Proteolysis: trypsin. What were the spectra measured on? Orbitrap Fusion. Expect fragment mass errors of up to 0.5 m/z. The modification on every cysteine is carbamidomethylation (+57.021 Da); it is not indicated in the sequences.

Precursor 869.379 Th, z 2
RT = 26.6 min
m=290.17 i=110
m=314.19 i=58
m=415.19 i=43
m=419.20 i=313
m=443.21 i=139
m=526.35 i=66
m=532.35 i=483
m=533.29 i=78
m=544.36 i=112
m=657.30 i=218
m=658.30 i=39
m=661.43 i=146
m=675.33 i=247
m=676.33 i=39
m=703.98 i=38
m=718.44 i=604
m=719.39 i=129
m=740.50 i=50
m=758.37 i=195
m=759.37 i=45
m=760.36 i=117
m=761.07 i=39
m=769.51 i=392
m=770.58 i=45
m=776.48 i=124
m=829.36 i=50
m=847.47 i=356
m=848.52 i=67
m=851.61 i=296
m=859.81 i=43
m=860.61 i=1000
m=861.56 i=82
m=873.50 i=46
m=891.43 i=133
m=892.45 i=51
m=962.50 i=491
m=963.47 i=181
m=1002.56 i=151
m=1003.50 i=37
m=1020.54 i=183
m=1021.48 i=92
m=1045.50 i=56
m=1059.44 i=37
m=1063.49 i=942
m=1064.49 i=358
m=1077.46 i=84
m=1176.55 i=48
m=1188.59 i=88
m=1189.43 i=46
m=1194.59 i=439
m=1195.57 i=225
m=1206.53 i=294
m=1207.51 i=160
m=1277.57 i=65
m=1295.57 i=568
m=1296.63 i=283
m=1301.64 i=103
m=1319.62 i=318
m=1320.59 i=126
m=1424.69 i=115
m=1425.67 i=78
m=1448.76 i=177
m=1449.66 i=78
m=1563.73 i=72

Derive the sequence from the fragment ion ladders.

Precursor at m/z 869.379 and 2+, hence neutral mass 1736.743 Da.

With water plus a proton (19.018) as the starting point, the y ladder from the C-terminus reads:
y2 290.17: +271.15 = a mass that would fit D + R
y3 419.20: +129.03 = E
y4 532.35: +113.15 = L/I
y5 661.43: +129.08 = E
y6 718.44: +57.01 = G
y7 847.47: +129.03 = E
y8 962.50: +115.03 = D
y9 1063.49: +100.99 = T
y10 1194.59: +131.10 = M
y11 1295.57: +100.98 = T
y12 1424.69: +129.12 = E
From the end of the y ladder to the whole peptide (MH+): 313.06 = an unread stretch

Take a proton (1.007) as the start and read the b series from the N-terminus:
b(n) 314.19: +313.18 = an unread stretch
b(n) 443.21: +129.02 = E
b(n) 544.36: +101.15 = T
b(n) 675.33: +130.97 = M
b(n) 776.48: +101.15 = T
b(n) 891.43: +114.95 = D
b(n) 1020.54: +129.11 = E
b(n) 1077.46: +56.92 = G
b(n) 1206.53: +129.07 = E
b(n) 1319.62: +113.09 = L/I
b(n) 1448.76: +129.14 = E
b(n) 1563.73: +114.97 = D
From the last b ion up to MH+ less water: 156.01 = R

So far the sequence reads {313.18}ETMTDEGELEDR, with masses in place of the unread parts. Any L could be I.

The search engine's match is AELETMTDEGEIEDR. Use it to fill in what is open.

The gap of 313.18 is AEL, calculated 313.164.
Peptide mass: 1736.741 Da (calculated).

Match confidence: 0.99
Ions assigned: y2 290.17, b3 314.19, y3 419.20, b4 443.21, b5-H2O 526.35, y4 532.35, y4 M+1 533.29, b5 544.36, b6-H2O 657.30, y5 661.43, b6 675.33, b6 M+1 676.33, y12-H2O++ 703.98, y6 718.44, y6 M+1 719.39, b7-H2O 758.37, b7-H2O M+1 759.37, y13-H2O++ 760.36, y13++ 769.51, b7 776.48, y7-H2O 829.36, y7 847.47, y7 M+1 848.52, p-H2O++ 860.61, b8-H2O 873.50, b8 891.43, b8 M+1 892.45, y8 962.50, y8 M+1 963.47, b9-H2O 1002.56, b9 1020.54, b9 M+1 1021.48, y9-H2O 1045.50, b10-H2O 1059.44, y9 1063.49, y9 M+1 1064.49, b10 1077.46, y10-H2O 1176.55, b11-H2O 1188.59, b11-H2O M+1 1189.43, y10 1194.59, y10 M+1 1195.57, b11 1206.53, b11 M+1 1207.51, y11-H2O 1277.57, y11 1295.57, y11 M+1 1296.63, b12-H2O 1301.64, b12 1319.62, b12 M+1 1320.59, y12 1424.69, y12 M+1 1425.67, b13 1448.76, b13 M+1 1449.66, b14 1563.73